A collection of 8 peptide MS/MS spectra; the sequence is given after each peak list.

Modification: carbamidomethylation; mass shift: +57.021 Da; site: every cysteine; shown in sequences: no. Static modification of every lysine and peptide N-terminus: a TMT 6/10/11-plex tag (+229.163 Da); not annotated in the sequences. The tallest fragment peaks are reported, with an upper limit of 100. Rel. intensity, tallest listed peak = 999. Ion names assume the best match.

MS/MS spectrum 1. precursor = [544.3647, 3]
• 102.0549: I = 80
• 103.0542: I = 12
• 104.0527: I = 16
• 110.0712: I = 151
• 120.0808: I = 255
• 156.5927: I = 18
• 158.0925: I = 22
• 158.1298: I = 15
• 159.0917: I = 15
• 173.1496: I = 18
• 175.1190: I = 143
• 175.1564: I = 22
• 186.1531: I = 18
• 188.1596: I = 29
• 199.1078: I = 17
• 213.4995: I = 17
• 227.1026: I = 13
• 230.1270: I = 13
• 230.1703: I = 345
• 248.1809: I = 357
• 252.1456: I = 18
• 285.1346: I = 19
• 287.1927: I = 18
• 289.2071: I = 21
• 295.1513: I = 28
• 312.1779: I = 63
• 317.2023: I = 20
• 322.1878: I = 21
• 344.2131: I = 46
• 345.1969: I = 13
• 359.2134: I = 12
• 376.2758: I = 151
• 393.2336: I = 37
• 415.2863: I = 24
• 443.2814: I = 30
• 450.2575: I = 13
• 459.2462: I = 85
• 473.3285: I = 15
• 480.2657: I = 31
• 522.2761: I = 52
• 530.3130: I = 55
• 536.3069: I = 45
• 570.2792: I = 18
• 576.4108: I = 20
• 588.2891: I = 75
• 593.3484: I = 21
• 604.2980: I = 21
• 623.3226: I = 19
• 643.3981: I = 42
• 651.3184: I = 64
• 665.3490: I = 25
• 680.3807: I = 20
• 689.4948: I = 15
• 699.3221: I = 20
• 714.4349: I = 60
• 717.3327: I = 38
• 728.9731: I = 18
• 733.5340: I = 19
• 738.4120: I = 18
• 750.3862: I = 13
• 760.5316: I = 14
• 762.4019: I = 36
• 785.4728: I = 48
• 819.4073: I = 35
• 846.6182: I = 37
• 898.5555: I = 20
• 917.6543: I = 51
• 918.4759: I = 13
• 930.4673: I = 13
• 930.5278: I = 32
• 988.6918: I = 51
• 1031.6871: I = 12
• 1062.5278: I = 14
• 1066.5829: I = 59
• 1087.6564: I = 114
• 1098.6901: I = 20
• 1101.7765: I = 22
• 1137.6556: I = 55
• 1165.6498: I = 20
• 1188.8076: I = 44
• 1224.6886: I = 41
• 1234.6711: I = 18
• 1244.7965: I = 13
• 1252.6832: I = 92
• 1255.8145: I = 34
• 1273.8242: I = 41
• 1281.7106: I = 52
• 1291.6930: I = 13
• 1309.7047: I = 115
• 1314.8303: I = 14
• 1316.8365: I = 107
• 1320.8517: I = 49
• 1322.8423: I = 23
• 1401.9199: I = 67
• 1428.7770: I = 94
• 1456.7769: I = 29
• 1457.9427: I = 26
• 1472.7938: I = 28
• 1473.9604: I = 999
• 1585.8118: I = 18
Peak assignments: {"376.2758": "y1", "733.5340": "y2", "846.6182": "y3", "917.6543": "y4", "988.6918": "y5", "1101.7765": "y6", "1188.8076": "y7", "287.1927": "b1", "344.2131": "b2", "443.2814": "b3", "530.3130": "b4", "643.3981": "b5", "714.4349": "b6", "785.4728": "b7", "898.5555": "b8", "1255.8145": "b9", "415.2863": "a3", "230.1703": "tag ion"}
Best match: GGVSLAALKK
Conf.: 90%

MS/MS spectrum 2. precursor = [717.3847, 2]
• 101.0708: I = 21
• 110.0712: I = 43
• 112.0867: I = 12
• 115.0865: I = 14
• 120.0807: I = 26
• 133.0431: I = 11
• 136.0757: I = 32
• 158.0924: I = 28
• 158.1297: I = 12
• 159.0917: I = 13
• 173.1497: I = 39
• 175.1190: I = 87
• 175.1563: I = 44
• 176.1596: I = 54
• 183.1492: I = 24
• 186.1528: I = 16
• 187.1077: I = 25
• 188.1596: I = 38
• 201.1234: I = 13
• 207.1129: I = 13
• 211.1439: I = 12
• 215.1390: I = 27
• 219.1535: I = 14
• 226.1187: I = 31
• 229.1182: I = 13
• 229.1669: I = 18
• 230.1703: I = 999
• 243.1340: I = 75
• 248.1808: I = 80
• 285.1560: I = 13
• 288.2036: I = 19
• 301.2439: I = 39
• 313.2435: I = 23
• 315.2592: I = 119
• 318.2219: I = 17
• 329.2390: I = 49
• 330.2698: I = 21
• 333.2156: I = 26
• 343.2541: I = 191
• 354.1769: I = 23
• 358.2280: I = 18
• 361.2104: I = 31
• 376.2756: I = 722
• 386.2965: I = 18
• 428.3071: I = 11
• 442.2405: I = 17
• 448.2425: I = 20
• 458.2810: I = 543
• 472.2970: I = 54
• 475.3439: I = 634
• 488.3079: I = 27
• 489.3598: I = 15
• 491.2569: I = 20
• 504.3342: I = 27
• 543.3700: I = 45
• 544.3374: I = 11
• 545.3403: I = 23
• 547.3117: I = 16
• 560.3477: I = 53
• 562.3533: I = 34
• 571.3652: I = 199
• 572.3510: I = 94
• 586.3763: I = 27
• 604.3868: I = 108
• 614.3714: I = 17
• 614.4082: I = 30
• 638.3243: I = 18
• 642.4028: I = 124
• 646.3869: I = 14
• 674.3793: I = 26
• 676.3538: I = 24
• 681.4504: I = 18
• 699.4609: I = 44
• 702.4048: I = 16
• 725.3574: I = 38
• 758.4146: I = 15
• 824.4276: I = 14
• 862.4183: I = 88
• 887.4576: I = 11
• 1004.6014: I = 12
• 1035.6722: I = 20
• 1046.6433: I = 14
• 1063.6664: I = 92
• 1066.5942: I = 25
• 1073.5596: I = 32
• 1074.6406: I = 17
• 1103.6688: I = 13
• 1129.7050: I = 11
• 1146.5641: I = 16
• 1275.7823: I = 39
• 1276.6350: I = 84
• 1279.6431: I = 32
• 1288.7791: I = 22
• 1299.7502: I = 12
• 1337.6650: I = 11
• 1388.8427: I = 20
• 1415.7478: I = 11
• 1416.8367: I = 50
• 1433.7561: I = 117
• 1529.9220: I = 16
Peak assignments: {"175.1190": "y1", "288.2036": "y2", "572.3510": "y5", "758.4146": "y7", "887.4576": "y8", "1073.5596": "y10", "361.2104": "b1", "448.2425": "b2", "547.3117": "b3", "676.3538": "b4", "862.4183": "b6", "1146.5641": "b9", "158.0924": "y1-NH3", "442.2405": "y4-NH3", "333.2156": "a1", "1433.7561": "parent", "112.0867": "Imm-R-NH3", "230.1703": "tag ion"}
Best match: MSVEADINGLR
Conf.: 90%

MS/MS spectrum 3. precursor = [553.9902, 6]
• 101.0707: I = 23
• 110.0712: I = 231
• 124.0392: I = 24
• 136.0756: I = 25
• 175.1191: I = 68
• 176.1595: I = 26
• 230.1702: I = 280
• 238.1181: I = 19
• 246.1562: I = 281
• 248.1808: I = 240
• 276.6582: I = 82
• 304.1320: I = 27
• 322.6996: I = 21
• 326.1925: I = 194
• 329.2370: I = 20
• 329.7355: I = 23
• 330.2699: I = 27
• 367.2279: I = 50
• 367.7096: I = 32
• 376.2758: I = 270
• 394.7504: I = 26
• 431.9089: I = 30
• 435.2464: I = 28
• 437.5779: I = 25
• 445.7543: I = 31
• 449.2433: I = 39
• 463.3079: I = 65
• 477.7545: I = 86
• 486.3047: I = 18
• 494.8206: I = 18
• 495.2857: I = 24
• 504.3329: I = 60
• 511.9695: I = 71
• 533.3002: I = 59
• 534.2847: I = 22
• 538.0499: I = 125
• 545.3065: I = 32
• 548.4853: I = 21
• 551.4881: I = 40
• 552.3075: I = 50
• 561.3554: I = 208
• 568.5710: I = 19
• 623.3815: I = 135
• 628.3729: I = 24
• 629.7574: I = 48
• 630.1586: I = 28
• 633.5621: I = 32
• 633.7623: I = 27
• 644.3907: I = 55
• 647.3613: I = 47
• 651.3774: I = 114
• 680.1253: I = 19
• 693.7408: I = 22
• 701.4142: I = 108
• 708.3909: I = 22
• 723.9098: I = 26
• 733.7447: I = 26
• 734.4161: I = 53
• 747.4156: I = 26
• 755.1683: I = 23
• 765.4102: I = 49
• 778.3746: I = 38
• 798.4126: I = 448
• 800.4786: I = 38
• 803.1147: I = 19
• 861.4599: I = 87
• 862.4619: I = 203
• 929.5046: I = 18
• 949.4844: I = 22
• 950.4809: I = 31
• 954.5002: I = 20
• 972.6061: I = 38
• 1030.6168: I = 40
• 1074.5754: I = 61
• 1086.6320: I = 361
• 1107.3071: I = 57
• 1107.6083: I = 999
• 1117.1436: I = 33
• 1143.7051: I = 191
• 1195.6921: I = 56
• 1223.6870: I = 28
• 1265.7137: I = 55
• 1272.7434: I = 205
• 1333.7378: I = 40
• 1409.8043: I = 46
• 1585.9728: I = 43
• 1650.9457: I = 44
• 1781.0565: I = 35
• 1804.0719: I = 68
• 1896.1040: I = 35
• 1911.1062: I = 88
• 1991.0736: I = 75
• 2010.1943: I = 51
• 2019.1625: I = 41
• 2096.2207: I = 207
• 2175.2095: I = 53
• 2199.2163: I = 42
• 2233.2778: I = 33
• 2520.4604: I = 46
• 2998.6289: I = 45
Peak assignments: {"175.1191": "y1", "394.7504": "y4(2+)", "1030.6168": "y6", "1143.7051": "y7", "1272.7434": "y8", "1409.8043": "y9", "1896.1040": "y11", "2096.2207": "y13", "2233.2778": "y14", "1117.1436": "y14(2+)", "329.7355": "b2(2+)", "486.3047": "b5(2+)", "1086.6320": "b6", "1223.6870": "b7", "437.5779": "b8(3+)", "1781.0565": "b10", "1195.6921": "a7", "101.0707": "Imm-Q", "110.0712": "Imm-H", "230.1702": "tag ion"}
Best match: AKQQGDHSLKEHELLEQQKR
Conf.: 99%

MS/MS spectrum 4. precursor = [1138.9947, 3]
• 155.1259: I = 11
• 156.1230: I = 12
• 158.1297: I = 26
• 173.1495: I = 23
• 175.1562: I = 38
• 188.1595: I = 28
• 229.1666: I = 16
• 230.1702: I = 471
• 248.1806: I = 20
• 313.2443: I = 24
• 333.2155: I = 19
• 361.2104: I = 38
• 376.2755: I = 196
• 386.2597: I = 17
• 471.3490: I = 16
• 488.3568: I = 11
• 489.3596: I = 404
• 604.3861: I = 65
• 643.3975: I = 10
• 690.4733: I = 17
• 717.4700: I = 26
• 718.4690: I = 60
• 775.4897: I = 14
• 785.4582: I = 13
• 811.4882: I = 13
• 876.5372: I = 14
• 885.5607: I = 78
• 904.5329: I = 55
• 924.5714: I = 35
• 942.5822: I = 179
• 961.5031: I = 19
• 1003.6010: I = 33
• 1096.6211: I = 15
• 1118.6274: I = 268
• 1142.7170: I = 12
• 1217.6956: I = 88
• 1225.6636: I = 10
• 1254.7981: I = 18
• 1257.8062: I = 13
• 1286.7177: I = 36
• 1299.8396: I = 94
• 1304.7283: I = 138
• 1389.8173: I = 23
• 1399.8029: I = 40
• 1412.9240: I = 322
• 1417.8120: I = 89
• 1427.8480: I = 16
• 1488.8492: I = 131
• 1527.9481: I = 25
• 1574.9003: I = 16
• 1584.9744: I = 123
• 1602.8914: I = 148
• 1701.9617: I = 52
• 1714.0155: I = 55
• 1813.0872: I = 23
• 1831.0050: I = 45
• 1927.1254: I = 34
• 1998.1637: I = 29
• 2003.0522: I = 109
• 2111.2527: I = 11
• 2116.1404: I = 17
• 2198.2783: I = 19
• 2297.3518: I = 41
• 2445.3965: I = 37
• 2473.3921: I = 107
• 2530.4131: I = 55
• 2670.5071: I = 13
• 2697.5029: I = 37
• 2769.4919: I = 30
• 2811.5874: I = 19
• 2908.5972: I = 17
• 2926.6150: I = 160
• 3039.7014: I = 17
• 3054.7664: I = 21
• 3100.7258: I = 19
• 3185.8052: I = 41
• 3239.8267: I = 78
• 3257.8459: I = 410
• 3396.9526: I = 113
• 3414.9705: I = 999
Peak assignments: {"376.2755": "y1", "489.3596": "y2", "604.3861": "y3", "717.4700": "y4", "885.5607": "y6", "942.5822": "y7", "1299.8396": "y8", "1412.9240": "y9", "1527.9481": "y10", "1584.9744": "y11", "1714.0155": "y12", "1813.0872": "y13", "1927.1254": "y14", "1998.1637": "y15", "2111.2527": "y16", "2198.2783": "y17", "2297.3518": "y18", "2697.5029": "y22", "3054.7664": "y23", "361.2104": "b1", "718.4690": "b2", "775.4897": "b3", "904.5329": "b4", "1003.6010": "b5", "1118.6274": "b6", "1217.6956": "b7", "1304.7283": "b8", "1417.8120": "b9", "1488.8492": "b10", "1602.8914": "b11", "1701.9617": "b12", "1831.0050": "b13", "2003.0522": "b15", "2116.1404": "b16", "2473.3921": "b17", "2530.4131": "b18", "2811.5874": "b21", "2926.6150": "b22", "3039.7014": "b23", "471.3490": "y2-H2O", "924.5714": "y7-H2O", "1286.7177": "b8-H2O", "1399.8029": "b9-H2O", "2908.5972": "b22-H2O", "333.2155": "a1", "690.4733": "a2", "876.5372": "a4", "1389.8173": "a9", "1574.9003": "a11", "2445.3965": "a17", "3414.9705": "parent", "643.3975": "int(KGEV)", "230.1702": "tag ion"}
Best match: MKGEVDVSLANVEGDLKGPALDIK
Conf.: 99%

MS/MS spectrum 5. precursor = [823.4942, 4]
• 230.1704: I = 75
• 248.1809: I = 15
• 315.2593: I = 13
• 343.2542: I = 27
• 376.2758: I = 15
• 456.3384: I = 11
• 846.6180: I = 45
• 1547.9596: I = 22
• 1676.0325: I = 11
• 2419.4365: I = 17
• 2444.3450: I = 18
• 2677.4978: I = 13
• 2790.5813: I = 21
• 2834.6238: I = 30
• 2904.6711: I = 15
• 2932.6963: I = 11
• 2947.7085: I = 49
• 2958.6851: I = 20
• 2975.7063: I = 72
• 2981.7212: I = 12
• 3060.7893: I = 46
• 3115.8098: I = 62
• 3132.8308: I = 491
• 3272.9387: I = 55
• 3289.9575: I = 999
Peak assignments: {"376.2758": "y1", "846.6180": "y3", "1676.0325": "y9", "2419.4365": "y13", "343.2542": "b1", "456.3384": "b2", "315.2593": "a1", "230.1704": "tag ion"}
Best match: IISSIEQKEENKGGEDKLK
Conf.: 90%

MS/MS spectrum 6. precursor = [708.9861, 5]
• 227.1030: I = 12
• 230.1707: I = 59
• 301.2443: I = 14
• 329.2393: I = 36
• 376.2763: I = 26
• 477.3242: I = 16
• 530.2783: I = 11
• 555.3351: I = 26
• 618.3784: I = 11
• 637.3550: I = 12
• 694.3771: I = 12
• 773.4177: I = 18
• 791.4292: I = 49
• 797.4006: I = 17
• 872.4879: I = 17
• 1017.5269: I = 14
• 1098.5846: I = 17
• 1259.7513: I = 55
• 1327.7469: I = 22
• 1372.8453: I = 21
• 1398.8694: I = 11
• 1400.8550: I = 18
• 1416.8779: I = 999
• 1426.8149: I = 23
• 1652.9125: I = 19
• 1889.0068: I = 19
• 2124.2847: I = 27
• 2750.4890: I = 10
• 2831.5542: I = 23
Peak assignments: {"376.2763": "y1", "477.3242": "y2", "637.3550": "y3", "694.3771": "y4", "791.4292": "y5", "1017.5269": "y7", "1889.0068": "y13", "329.2393": "b1", "555.3351": "b3", "1327.7469": "b8", "1426.8149": "b9", "1652.9125": "b11", "2750.4890": "b19", "773.4177": "y5-H2O", "1098.5846": "y8-H2O", "301.2443": "a1", "872.4879": "int(PGCTKV)", "230.1707": "tag ion"}
Best match: VPEPGCTKVPEPGCTKVPEPGCTK
Conf.: 90%

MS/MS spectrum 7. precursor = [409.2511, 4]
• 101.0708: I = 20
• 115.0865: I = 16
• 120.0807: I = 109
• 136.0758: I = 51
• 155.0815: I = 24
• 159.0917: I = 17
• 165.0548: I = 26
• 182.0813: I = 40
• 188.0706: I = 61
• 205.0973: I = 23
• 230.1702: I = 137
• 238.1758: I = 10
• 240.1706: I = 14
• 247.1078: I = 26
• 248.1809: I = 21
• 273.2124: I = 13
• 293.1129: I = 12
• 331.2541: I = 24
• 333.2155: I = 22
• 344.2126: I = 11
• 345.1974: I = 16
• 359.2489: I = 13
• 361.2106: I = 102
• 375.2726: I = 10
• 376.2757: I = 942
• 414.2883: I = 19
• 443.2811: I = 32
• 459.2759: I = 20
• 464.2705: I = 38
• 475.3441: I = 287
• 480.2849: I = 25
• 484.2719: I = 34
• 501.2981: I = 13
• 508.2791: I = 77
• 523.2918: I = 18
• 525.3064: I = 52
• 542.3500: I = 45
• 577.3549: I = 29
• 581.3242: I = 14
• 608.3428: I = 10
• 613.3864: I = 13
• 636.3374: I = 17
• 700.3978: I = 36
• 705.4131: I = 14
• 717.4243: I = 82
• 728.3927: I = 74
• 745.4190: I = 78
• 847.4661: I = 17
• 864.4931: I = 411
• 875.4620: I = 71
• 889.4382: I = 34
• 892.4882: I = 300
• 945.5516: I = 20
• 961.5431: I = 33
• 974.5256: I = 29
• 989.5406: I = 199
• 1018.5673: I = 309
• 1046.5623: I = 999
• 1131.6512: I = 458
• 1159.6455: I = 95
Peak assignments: {"376.2757": "y1", "475.3441": "y2", "238.1758": "y2(2+)", "345.1974": "b1", "501.2981": "b2", "745.4190": "b4", "892.4882": "b5", "989.5406": "b6", "1046.5623": "b7", "1159.6455": "b8", "359.2489": "y1-NH3", "484.2719": "b2-NH3", "581.3242": "b3-NH3", "728.3927": "b4-NH3", "875.4620": "b5-NH3", "717.4243": "a4", "864.4931": "a5", "961.5431": "a6", "1018.5673": "a7", "1131.6512": "a8", "155.0815": "int(PG)", "120.0807": "Imm-F", "230.1702": "tag ion"}
Best match: DRPFFPGLVK
Conf.: 99%

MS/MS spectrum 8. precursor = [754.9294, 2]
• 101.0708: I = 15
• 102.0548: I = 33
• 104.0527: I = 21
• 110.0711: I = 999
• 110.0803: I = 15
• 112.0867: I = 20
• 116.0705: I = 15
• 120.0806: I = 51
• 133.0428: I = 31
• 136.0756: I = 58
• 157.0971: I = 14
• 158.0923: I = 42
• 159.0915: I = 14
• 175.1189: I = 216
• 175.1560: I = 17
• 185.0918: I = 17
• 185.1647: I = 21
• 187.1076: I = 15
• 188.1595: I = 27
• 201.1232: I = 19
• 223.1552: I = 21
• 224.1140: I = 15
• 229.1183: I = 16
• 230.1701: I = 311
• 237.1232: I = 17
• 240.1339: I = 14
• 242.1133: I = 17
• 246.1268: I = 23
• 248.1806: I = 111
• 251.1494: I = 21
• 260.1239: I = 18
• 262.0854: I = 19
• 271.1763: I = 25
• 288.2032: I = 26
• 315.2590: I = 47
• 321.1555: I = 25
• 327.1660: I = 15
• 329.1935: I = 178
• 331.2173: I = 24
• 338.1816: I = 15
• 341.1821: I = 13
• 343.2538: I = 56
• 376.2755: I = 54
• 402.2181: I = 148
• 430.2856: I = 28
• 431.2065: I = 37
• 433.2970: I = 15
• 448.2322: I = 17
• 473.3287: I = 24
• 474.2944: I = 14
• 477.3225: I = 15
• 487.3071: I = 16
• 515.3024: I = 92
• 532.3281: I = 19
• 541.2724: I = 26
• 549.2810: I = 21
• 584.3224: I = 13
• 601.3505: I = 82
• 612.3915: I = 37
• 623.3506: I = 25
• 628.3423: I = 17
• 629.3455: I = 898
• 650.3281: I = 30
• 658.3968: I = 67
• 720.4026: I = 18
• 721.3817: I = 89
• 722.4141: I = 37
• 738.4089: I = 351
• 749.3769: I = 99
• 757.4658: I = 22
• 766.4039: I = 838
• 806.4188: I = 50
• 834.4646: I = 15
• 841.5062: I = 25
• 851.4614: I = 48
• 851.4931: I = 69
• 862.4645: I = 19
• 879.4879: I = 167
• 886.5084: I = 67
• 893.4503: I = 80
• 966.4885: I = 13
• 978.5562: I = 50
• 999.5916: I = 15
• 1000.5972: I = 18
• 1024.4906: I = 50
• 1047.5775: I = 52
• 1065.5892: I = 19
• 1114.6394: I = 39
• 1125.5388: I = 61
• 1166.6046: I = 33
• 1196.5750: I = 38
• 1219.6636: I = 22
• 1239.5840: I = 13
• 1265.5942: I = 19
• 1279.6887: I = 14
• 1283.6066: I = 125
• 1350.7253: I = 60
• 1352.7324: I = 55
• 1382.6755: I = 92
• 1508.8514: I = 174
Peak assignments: {"175.1189": "y1", "338.1816": "y2", "623.3506": "y5", "851.4614": "y7", "966.4885": "y8", "1166.6046": "y10", "343.2538": "b1", "430.2856": "b2", "658.3968": "b4", "757.4658": "b5", "886.5084": "b6", "999.5916": "b7", "158.0923": "y1-NH3", "321.1555": "y2-NH3", "315.2590": "a1", "1508.8514": "parent", "102.0548": "Imm-E", "112.0867": "Imm-R-NH3", "136.0756": "Imm-Y", "230.1701": "tag ion", "1000.5972": "b7 13C"}
Best match: LSLDVEIATYR
Conf.: 90%

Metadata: Sampled organism(s): Homo sapiens. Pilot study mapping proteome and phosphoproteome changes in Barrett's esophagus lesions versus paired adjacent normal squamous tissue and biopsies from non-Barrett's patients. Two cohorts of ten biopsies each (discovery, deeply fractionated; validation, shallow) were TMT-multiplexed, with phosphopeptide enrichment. Protease: trypsin. Tandem mass spectra were obtained on Q Exactive HF-X. These are deconvoluted peaks, so an ion of higher charge, the precursor included, can appear at its 1+ m/z.